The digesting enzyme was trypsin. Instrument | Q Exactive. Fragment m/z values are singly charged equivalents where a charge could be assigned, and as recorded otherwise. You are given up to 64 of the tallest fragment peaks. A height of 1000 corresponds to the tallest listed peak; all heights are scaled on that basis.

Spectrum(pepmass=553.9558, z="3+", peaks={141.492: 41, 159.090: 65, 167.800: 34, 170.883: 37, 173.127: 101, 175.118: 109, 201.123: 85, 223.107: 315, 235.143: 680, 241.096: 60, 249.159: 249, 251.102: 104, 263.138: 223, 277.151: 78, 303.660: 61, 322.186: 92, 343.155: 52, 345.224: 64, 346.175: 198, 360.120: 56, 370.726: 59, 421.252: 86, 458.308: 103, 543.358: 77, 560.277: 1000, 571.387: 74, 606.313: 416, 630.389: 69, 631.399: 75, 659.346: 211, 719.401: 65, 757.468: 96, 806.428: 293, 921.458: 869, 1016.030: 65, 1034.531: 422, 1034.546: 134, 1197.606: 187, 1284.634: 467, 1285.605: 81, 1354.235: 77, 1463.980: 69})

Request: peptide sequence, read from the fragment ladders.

A precursor at m/z 553.9558 with charge 3+ means a neutral mass of 1658.846 Da.

The y-ion series, read from the C-terminus, with a start of 19.018 (water plus a proton):
y1 175.118: +156.100 = R
y2 322.186: +147.068 = F
y4 606.313: +284.127 = a gap consistent with F + H
y5 719.401: +113.088 = L/I
y6 806.428: +87.027 = S
y7 921.458: +115.030 = D
y8 1034.546: +113.088 = L/I
y9 1197.606: +163.060 = Y
y10 1284.634: +87.028 = S
From the last y ion up to MH+: 375.22 = unidentified residues

From these steps alone: [375.22 Da]SYLDSL[284.127 Da]FR. L = Leu or Ile.

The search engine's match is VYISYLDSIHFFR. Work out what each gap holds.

- VYI: calculated 375.216, observed 375.22
- HF: calculated 284.127, observed 284.127
The whole peptide comes to 1658.846 Da, against 1658.846 measured.

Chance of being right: 99%
Marked peaks:
* 173.127 = IS-CO internal
* 175.118 = y1
* 201.123 = IS internal
* 223.107 = SY-CO internal
* 235.143 = a2
* 251.102 = SY internal
* 263.138 = b2
* 303.660 = y4²⁺
* 322.186 = y2
* 606.313 = y4
* 719.401 = y5
* 806.428 = y6
* 921.458 = y7
* 1034.546 = y8
* 1197.606 = y9
* 1284.634 = y10